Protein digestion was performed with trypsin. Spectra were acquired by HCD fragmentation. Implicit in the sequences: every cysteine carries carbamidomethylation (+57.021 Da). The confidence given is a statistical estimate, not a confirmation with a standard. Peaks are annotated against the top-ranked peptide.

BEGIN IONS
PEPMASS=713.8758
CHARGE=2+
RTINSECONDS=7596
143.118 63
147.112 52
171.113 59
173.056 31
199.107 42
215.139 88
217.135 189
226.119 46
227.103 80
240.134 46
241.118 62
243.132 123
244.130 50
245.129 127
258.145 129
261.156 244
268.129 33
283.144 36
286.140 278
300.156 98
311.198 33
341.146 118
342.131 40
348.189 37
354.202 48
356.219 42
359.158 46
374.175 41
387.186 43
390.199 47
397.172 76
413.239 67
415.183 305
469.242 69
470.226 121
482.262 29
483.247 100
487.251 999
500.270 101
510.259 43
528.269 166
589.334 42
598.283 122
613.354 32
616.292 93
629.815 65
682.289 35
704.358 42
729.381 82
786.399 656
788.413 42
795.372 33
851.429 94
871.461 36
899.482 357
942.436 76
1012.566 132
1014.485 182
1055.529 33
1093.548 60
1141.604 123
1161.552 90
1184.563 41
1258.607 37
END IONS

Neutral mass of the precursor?
1425.737 Da = 2 × (m/z − 1.00728).

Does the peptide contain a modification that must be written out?
No, none to report.

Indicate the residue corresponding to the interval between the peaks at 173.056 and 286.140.
Gap: 113.084 | Match: leucine or isoleucine (L/I) | Residue mass: 113.084

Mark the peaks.
147.112 y1 +K; 261.156 y2 +N; 390.199 y3 +E; 487.251 y4 +P; 616.292 y5 +E; 729.381 y6 +L; 786.399 y7 +G; 899.482 y8 +L; 1012.566 y9 +L; 1141.604 y10 +E; 173.056 b2 +DG; 286.140 b3 +I; 415.183 b4 +E; 528.269 b5 +L; 244.130 y2-NH3; 469.242 y4-H2O; 470.226 y4-NH3; 598.283 y5-H2O; 268.129 b3-H2O; 397.172 b4-H2O; 510.259 b5-H2O; 258.145 a3; 387.186 a4; 500.270 a5; 143.118 internal-GI-CO; 171.113 internal-GI; 199.107 internal-EP-CO; 215.139 internal-IE-CO; 227.103 internal-EP; 243.132 internal-IE; 300.156 internal-GIE; 341.146 internal-PEN; 356.219 internal-IEL; 413.239 internal-GIEL

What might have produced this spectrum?
DGIELLGLEPENK
Estimated probability: 0.99
Further peaks fit a co-eluting peptide: MLEIFLYDCPK (2+), giving 245.129 b2; 374.175 b3; 682.289 y5; 795.372 y6; 942.436 y7; 1055.529 y8; 1184.563 y9